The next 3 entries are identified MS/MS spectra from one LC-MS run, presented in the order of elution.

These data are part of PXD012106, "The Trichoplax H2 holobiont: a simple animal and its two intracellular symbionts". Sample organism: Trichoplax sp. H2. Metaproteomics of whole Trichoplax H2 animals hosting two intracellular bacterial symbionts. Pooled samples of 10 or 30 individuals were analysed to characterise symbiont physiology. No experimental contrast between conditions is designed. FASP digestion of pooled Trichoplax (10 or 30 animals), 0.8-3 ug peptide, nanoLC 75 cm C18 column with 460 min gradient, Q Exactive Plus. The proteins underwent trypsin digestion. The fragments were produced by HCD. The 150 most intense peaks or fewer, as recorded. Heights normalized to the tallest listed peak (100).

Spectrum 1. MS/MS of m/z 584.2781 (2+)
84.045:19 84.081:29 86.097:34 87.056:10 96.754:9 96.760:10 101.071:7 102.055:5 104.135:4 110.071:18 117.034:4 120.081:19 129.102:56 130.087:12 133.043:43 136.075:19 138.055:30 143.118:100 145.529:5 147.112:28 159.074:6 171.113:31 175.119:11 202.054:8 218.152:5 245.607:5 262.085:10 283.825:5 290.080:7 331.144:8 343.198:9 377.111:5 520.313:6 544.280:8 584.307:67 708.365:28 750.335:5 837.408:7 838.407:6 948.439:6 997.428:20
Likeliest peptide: AVC[Carbamidomethyl]ESFQQAK (prob. 0.99)
Stretches of unproven order: A1-V2, S5-Q8
Annotation: 143.12 a2, 129.10 y1-H2O, 133.04 Imm-C(cam), 171.11 b2, 84.08 Imm-K-NH3, 708.37 y6, 147.11 y1, 997.43 y8, 120.08 Imm-F, 84.05 Imm-E-H2O, 130.09 y1-NH3, 331.14 b3, 101.07 Imm-Q, 837.41 y7, 838.41 y7 13C, 377.11 int C[Carbamidomethyl]ES, 218.15 y2, 102.06 Imm-E

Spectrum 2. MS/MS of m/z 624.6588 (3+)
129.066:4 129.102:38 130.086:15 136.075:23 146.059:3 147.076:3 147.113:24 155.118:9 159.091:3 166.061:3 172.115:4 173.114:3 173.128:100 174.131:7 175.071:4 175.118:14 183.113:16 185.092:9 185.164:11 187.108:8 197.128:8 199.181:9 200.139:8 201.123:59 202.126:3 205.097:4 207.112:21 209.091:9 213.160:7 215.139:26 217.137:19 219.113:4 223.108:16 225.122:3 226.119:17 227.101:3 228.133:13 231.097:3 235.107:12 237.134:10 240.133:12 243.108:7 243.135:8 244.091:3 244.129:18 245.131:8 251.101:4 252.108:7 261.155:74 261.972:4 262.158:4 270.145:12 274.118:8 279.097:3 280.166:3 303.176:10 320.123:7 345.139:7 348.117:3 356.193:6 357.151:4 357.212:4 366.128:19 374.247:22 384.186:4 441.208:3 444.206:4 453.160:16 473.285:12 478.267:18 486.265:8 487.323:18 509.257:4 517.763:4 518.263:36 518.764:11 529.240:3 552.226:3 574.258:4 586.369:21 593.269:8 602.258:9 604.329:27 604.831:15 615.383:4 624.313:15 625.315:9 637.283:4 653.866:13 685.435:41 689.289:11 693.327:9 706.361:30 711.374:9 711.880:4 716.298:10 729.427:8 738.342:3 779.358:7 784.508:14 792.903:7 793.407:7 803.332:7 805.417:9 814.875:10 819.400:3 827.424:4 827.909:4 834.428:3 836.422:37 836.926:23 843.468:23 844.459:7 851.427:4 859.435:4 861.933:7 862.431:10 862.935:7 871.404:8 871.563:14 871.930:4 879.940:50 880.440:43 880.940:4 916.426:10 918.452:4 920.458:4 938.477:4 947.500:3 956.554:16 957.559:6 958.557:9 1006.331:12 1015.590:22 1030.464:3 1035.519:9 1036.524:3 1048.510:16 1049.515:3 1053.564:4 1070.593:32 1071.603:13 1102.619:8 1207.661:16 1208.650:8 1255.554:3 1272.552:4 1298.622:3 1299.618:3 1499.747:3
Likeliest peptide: ISSYDVHNINNQLINK (prob. 0.99)
Stretches of unproven order: none
Annotation: 173.13 a2, 261.16 y2, 201.12 b2, 879.94 y15++, 880.44 y15++ 13C, 129.10 y1-H2O, 836.42 y14++, 1070.59 y9, 604.33 y10++, 147.11 y1, 836.93 y14++ 13C, 136.08 Imm-Y, 843.47 y7, 366.13 int SYD, 487.32 y4, 244.13 y2-NH3, 223.11 int SY-CO, 453.16 int SSYD, 1207.66 y10, 183.11 b2-H2O, 956.55 y8, 130.09 y1-NH3, 604.83 y10++ 13C, 1071.60 y9 13C, 653.87 y11++, 228.13 int NI, 270.15 b3-H2O, 237.13 int VH, 916.43 b8, 693.33 b12++, 711.37 y12++, 200.14 int NI-CO, 729.43 y6, 174.13 a2 13C, 792.90 y13++, 793.41 y13++ 13C, 252.11 int HN, 243.11 int NQ, 356.19 int NQL, 957.56 y8 13C, 175.07 int SS, 262.16 y2 13C, 251.10 int SY, 880.94 y15++ 13C2, 615.38 y5, 1053.56 y9-NH3, 827.42 y14-H2O++, 711.88 y12++ 13C, 357.21 y3-NH3, 827.91 y14-NH3++, 357.15 int NNQ, 202.13 b2 13C, 348.12 int SYD-H2O, 279.10 int YD, 147.08 int SS-CO
Likely interfering peptide: FSGSSVVIVAQR/2 at m/z 625.35, with 175.12 y1, 235.11 b2, 303.18 y2, 473.29 y4, 586.37 y5, 685.44 y6, 784.51 y7, 1015.59 y10, 1102.62 y11

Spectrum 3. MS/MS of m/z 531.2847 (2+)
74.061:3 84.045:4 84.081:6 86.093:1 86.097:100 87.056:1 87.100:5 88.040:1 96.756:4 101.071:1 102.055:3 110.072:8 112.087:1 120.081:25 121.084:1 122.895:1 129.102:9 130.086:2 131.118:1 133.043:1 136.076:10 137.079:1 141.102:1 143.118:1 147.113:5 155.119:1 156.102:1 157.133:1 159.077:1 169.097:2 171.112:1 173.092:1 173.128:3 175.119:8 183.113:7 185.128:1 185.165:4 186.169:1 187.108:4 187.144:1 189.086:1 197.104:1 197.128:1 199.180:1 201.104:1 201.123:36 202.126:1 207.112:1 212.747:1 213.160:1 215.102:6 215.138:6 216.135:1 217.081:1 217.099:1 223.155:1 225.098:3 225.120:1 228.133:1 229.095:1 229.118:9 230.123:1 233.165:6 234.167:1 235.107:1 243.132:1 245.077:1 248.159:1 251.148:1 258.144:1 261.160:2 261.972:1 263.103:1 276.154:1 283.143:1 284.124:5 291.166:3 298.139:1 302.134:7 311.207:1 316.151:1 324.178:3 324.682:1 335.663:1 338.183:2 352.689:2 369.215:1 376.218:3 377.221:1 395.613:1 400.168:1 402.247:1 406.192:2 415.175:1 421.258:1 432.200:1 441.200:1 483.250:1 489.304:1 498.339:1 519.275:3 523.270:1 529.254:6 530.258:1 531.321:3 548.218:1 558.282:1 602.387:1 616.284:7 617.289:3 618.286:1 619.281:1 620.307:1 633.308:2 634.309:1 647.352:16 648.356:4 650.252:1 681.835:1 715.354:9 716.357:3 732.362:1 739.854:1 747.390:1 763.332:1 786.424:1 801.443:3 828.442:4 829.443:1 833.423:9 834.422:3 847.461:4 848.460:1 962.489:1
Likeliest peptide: VDSLPEVFR (prob. 0.95)
Stretches of unproven order: P5-E6, V7-F8
Annotation: 86.10 Imm-L/I, 201.12 int SL, 120.08 Imm-F, 647.35 y5, 175.12 y1, 302.13 b3, 183.11 int SL-H2O, 215.10 b2, 284.12 b3-H2O, 87.10 Imm-L/I 13C, 648.36 y5 13C, 84.05 Imm-E-H2O, 847.46 y7, 187.11 a2, 173.13 int SL-CO, 324.18 y5++, 102.06 Imm-E, 202.13 int SL 13C, 298.14 int DSL-H2O, 121.08 Imm-F 13C, 421.26 y3, 88.04 Imm-D, 324.68 y5++ 13C, 962.49 y8, 112.09 Imm-R-NH3, 848.46 y7 13C, 316.15 int DSL
Likely interfering peptide: IDFYSHLVSPPC[Carbamidomethyl]R/3 at m/z 530.93, with 229.12 b2, 432.20 y3, 529.25 y4, 616.28 y5, 715.35 y6, 828.44 y7